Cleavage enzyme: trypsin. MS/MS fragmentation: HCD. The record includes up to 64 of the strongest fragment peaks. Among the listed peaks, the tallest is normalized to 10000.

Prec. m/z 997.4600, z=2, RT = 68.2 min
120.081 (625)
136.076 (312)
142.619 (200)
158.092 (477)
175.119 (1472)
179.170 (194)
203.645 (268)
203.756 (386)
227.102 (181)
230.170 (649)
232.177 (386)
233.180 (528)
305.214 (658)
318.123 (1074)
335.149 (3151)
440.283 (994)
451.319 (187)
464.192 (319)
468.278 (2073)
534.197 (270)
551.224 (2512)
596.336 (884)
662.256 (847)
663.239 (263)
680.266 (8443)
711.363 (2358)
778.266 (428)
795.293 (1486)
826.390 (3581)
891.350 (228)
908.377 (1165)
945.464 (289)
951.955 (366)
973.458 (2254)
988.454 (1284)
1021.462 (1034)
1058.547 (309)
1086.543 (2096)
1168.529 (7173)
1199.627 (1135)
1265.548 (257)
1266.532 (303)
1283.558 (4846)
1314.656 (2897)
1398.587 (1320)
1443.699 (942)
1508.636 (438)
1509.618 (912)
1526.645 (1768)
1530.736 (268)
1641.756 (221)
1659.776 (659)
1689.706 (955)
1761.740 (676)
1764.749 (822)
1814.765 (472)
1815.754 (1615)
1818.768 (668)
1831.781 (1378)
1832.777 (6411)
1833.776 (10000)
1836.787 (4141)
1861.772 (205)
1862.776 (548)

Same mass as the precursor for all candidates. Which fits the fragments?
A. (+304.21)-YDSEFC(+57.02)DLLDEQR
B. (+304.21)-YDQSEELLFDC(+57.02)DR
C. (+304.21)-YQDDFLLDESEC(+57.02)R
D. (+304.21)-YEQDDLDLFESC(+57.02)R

C = (+304.21)-YQDDFLLDESEC(+57.02)R. Totals of matched b and y ions: 3 for A, 5 for B, 23 for C and 7 for D.

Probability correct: 99%
Peak identities:
680.266: y5
1168.529: y9
1283.558: y10
826.390: b4
335.149: y2
1314.656: b8
551.224: y4
711.363: b3
973.458: b5
1086.543: b6
468.278: b1
1526.645: y12
795.293: y6
175.119: y1
1398.587: y11
988.454: prec-H2O(2+)
908.377: y7
1199.627: b7
318.123: y2-NH3
1021.462: y8
440.283: a1
1443.699: b9
1509.618: y12-NH3
596.336: b2
662.256: y5-H2O
1659.776: b11
305.214: intact tag
120.081: immonium F
158.092: y1-NH3
1508.636: y12-H2O
778.266: y6-NH3
464.192: y3
136.076: immonium Y
1058.547: a6
1266.532: y10-NH3
945.464: a5
534.197: y4-NH3
1530.736: b10
663.239: y5-NH3
1265.548: y10-H2O
891.350: y7-NH3
1641.756: b11-H2O